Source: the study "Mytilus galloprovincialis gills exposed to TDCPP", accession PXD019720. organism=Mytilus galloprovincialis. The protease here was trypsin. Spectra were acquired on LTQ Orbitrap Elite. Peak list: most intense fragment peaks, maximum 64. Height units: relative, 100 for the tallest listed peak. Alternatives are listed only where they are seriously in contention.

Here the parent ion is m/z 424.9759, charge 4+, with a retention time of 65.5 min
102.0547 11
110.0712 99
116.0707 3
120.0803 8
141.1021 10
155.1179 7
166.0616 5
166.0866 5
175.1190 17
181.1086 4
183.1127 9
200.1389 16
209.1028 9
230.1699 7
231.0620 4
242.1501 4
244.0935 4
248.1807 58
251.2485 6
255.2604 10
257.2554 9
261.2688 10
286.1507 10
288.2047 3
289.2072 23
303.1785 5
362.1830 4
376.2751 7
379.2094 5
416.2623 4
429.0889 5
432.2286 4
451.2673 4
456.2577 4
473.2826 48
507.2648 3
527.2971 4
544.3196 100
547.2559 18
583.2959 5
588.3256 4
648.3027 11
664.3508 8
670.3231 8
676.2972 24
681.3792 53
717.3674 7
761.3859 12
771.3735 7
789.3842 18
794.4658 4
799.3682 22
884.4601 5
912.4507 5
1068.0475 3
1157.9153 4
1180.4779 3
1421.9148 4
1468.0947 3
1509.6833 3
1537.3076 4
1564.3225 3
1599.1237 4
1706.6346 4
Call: (tmt)-NLSDDEIHAGLQR
Confidence: almost certain, 99%
Modified residues: a TMT 6/10/11-plex tag on the N-terminus; Molecular formula: C68[13C]4H118N21[15N]O25; Calculated monoisotopic mass: 1695.8743 Da; Precursor mass error: +0.1 ppm; Backbone bonds with an ion: 6 of 12; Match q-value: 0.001; From protein: non-specific serine/threonine protein kinase (MGAL_10B094102, A0A8B6HFZ0); Position in protein: 188-200; Organism: Mytilus galloprovincialis; Observed mass: 1695.874 Da; Residues the ladder does not order: N1-E6, H8-A9
Peak annotations:
102.0547 11 imm. E
110.0712 99 imm. H
116.0707 3 unassigned
120.0803 8 unassigned
141.1021 10 unassigned
155.1179 7 unassigned
166.0616 5 unassigned
166.0866 5 unassigned
175.1190 17 y1+
181.1086 4 internal-HA-CO
183.1127 9 unassigned
200.1389 16 unassigned
209.1028 9 internal-HA
230.1699 7 whole tag
231.0620 4 internal-DD
242.1501 4 internal-LQ
244.0935 4 unassigned
248.1807 58 unassigned
251.2485 6 unassigned
255.2604 10 unassigned
257.2554 9 unassigned
261.2688 10 unassigned
286.1507 10 y2-NH3+
288.2047 3 unassigned
289.2072 23 unassigned
303.1785 5 y2+
362.1830 4 unassigned
376.2751 7 unassigned
379.2094 5 internal-IHAG
416.2623 4 y3+
429.0889 5 unassigned
432.2286 4 unassigned
451.2673 4 unassigned
456.2577 4 y4-NH3+
473.2826 48 y4+
507.2648 3 unassigned
527.2971 4 b3-NH3+
544.3196 100 unassigned
547.2559 18 unassigned
583.2959 5 unassigned
588.3256 4 unassigned
648.3027 11 unassigned
664.3508 8 y6-NH3+
670.3231 8 unassigned
676.2972 24 unassigned
681.3792 53 y6+
717.3674 7 unassigned
761.3859 12 unassigned
771.3735 7 unassigned
789.3842 18 unassigned
794.4658 4 y7+
799.3682 22 unassigned
884.4601 5 unassigned
912.4507 5 unassigned
1068.0475 3 unassigned
1157.9153 4 unassigned
1180.4779 3 unassigned
1421.9148 4 unassigned
1468.0947 3 unassigned
1509.6833 3 unassigned
1537.3076 4 unassigned
1564.3225 3 unassigned
1599.1237 4 unassigned
1706.6346 4 unassigned